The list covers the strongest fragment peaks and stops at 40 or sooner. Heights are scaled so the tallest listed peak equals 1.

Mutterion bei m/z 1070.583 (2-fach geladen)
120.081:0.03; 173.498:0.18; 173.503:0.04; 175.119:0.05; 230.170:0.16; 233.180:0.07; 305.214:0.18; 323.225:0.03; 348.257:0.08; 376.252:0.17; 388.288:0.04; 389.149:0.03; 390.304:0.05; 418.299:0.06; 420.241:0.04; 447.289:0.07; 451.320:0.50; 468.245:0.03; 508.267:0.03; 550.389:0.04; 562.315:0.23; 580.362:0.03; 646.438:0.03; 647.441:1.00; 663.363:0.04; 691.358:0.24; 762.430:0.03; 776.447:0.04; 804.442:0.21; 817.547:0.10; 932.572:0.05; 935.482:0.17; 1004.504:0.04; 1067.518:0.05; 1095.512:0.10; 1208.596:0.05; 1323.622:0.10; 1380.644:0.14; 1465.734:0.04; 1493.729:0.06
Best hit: [TMTpro]-AADELMC[Carbamidomethyl]IDGIPVK[TMTpro]
Estimated confidence: 0.99
Lower-ranked matches: n/a
Formula: C81[13C]14H160N18[15N]4O28S2
Intensity explained: 80%
Bonds covered: 13 of 13
Peak labels:
120.081:0.03 <unknown>; 173.498:0.18 <unknown>; 173.503:0.04 <unknown>; 175.119:0.05 <unknown>; 230.170:0.16 <unknown>; 233.180:0.07 <unknown>; 305.214:0.18 <cleaved tag>; 323.225:0.03 <unknown>; 348.257:0.08 <a(1)>; 376.252:0.17 <b(1)>; 388.288:0.04 <unknown>; 389.149:0.03 <C[Carbamidomethyl]ID internal>; 390.304:0.05 <unknown>; 418.299:0.06 <unknown>; 420.241:0.04 <unknown>; 447.289:0.07 <b(2)>; 451.320:0.50 <y(1)>; 468.245:0.03 <unknown>; 508.267:0.03 <unknown>; 550.389:0.04 <y(2)>; 562.315:0.23 <b(3)>; 580.362:0.03 <unknown>; 646.438:0.03 <unknown>; 647.441:1.00 <y(3)>; 663.363:0.04 <a(4)>; 691.358:0.24 <b(4)>; 762.430:0.03 <unknown>; 776.447:0.04 <a(5)>; 804.442:0.21 <b(5)>; 817.547:0.10 <y(5)>; 932.572:0.05 <y(6)>; 935.482:0.17 <b(6)>; 1004.504:0.04 <unknown>; 1067.518:0.05 <a(7)>; 1095.512:0.10 <b(7)>; 1208.596:0.05 <b(8)>; 1323.622:0.10 <b(9)>; 1380.644:0.14 <b(10)>; 1465.734:0.04 <a(11)>; 1493.729:0.06 <b(11)>

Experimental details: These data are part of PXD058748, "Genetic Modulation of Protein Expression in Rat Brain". The specimen is from Rattus norvegicus. Conditions of this sample: material: whole brain. Digestion: trypsin. Instrument = Orbitrap Fusion; fragmentation = HCD.